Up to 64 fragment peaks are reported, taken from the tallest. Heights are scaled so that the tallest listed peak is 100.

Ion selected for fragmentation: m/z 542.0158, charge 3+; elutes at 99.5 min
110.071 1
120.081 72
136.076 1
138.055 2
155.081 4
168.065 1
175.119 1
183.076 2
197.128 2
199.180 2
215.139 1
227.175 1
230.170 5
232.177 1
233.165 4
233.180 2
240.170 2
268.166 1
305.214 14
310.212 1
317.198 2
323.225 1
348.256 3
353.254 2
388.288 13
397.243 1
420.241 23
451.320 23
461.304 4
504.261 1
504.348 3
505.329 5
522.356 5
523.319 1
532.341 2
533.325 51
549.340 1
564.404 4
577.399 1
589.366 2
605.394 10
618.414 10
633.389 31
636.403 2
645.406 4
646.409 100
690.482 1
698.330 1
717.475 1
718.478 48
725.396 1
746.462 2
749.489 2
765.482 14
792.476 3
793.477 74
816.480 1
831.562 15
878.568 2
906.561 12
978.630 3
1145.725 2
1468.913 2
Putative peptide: (+304.21)-DLLFILT(-18.01)AK(+304.21) (prob. 90%)
Mods: a TMTpro tag on the N-terminus, dehydration on T7 and a TMTpro tag on K9; Molecular formula: C66[13C]14H132N12[15N]4O18; Theoretical neutral mass: 1623.0257 Da; Error: -0.1 ppm; Explained intensity: 81%; Source protein: DNA damage-binding protein 1 (Ddb1, Q9ESW0); Species: Rattus norvegicus; Precursor neutral mass: 1623.026 Da; Stretches of unproven order: none
Ion assignments:
110.071 1 none
120.081 72 imm. F
136.076 1 none
138.055 2 none
155.081 4 int. T(-18.01)A
168.065 1 none
175.119 1 none
183.076 2 none
197.128 2 int. LT(-18.01)
199.180 2 int. LL-CO
215.139 1 none
227.175 1 int. LL
230.170 5 none
232.177 1 none
233.165 4 none
233.180 2 none
240.170 2 none
268.166 1 int. LT(-18.01)A
305.214 14 intact tag
310.212 1 int. ILT(-18.01)
317.198 2 none
323.225 1 none
348.256 3 none
353.254 2 none
388.288 13 none
397.243 1 none
420.241 23 b1
451.320 23 y1
461.304 4 none
504.261 1 none
504.348 3 y2-H2O
505.329 5 a2
522.356 5 y2
523.319 1 none
532.341 2 none
533.325 51 b2
549.340 1 none
564.404 4 none
577.399 1 none
589.366 2 none
605.394 10 y3
618.414 10 a3
633.389 31 none
636.403 2 none
645.406 4 none
646.409 100 b3
690.482 1 none
698.330 1 none
717.475 1 none
718.478 48 y4
725.396 1 none
746.462 2 none
749.489 2 none
765.482 14 a4
792.476 3 none
793.477 74 b4
816.480 1 none
831.562 15 y5
878.568 2 a5
906.561 12 b5
978.630 3 y6
1145.725 2 none
1468.913 2 none

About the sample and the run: Sampled organism(s): Rattus norvegicus. Protease used: trypsin. Data acquired on Q Exactive HF.